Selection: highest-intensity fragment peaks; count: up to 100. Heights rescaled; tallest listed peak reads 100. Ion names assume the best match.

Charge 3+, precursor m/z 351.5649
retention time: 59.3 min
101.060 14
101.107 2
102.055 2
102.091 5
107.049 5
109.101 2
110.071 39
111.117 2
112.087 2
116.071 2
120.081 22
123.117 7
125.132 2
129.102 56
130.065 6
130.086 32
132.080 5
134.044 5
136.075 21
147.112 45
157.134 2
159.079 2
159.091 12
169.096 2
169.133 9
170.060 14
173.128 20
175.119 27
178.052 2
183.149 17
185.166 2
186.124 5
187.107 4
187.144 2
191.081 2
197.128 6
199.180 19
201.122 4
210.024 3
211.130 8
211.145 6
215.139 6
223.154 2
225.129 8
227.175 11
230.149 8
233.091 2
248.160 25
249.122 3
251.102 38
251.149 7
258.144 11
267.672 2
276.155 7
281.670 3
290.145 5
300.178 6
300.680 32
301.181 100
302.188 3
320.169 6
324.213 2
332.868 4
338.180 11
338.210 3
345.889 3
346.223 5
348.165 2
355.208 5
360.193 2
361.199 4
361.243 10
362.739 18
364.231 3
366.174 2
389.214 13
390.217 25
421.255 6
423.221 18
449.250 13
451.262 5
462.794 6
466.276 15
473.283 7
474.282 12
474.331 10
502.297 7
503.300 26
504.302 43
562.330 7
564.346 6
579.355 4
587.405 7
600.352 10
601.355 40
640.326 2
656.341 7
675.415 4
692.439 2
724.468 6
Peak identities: {"a1": 101.107, "imm H": 110.071, "y2-NH3^2": 116.071, "y1-H2O": 129.102, "y1-NH3": 130.086, "y1": 147.112, "b4-NH3^2": 225.129, "y2-H2O": 230.149, "y2": 248.160, "b5-NH3^2": 281.670, "int(SLH-H2O)": 320.169, "int(SLH)": 338.180, "b6-NH3^2": 338.210, "parent-NH3^3": 345.889, "y3": 361.243, "y6^2": 362.739, "int(LHL)": 364.231, "b4-NH3": 449.250, "int(SLHL)": 451.262, "y8^2": 462.794, "b4": 466.276, "y4": 474.331, "b5-NH3": 562.330, "b5": 579.355, "y5": 587.405, "b6-NH3": 675.415, "b6": 692.439, "y6": 724.468}
Ranked matches:
1) KSLHLLLTK: near certain
Precursor mass error: -2.4 ppm
Explained intensity: 32%
Source protein: Popeye domain-containing protein 2 (POPDC2, Q9HBU9)
Precursor neutral mass: 1051.673 Da
Residues whose order the peaks leave open: S2-L3

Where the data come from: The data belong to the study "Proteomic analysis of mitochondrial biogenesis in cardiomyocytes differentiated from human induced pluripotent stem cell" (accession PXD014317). The study's record names Homo sapiens and Mus musculus. Sample conditions: material: iPSC-derived cardiomyocytes; time: day 105 of differentiation; extract: mitochondria-enriched protein extract. The sample was digested using trypsin. Spectrometer: Q Exactive.